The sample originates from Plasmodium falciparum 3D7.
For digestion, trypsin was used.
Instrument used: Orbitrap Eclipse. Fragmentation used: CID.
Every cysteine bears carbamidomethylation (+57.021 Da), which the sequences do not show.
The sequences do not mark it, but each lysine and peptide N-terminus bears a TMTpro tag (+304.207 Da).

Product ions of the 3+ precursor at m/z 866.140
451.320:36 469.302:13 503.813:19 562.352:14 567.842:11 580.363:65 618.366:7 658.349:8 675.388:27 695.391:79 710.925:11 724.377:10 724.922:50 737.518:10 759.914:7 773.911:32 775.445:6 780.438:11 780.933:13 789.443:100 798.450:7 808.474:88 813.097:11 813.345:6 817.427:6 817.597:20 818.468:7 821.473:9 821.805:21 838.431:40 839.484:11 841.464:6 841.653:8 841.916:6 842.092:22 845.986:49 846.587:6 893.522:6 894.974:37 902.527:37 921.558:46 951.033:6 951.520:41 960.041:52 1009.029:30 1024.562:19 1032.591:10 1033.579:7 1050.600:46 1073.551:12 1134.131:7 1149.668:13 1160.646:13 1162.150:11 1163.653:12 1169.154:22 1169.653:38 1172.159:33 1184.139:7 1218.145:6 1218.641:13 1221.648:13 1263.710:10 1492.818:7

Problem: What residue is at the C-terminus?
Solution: The residue is lysine (K).

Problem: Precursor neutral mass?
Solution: Take the m/z, subtract 1.00728, multiply what remains by 3, and you get 2595.398 Da.

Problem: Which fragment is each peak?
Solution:
- y1, 451.320
- y2, 580.363
- y3, 695.391
- y4, 808.474
- y5, 921.558
- y6, 1050.600
- y7, 1149.668
- y8, 1263.710
- y10, 1492.818
- b1, 737.518
- b3 2+, 469.302
- b7 2+, 724.377
- b8 2+, 773.911
- b9 2+, 838.431
- b10 2+, 894.974
- b11 2+, 951.520
- b12 2+, 1009.029
- b13 2+, 1073.551
- y2-H2O, 562.352
- y6-H2O, 1032.591
- y6-NH3, 1033.579
- b4-H3PO4 2+, 503.813
- b5-H3PO4 2+, 567.842
- b6-H3PO4 2+, 618.366
- b6-H2O 2+, 658.349
- b7-H3PO4 2+, 675.388
- b8-H3PO4 2+, 724.922
- b9-H3PO4 2+, 789.443
- b10-H3PO4 2+, 845.986
- b11-H3PO4 2+, 902.527
- b12-H3PO4 2+, 960.041
- b13-H3PO4 2+, 1024.562

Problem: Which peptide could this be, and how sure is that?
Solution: KAES[Phospho]QTNVEILDEK (99%)

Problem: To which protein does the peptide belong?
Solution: T-complex protein 1 subunit gamma (PF3D7_1229500, Q8I5C4), residues 251 to 264.

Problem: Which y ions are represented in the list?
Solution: y1, y2, y3, y4, y5, y6, y7, y8 and y10.

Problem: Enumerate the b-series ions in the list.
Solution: b1, b3, b7, b8, b9, b10, b11, b12 and b13.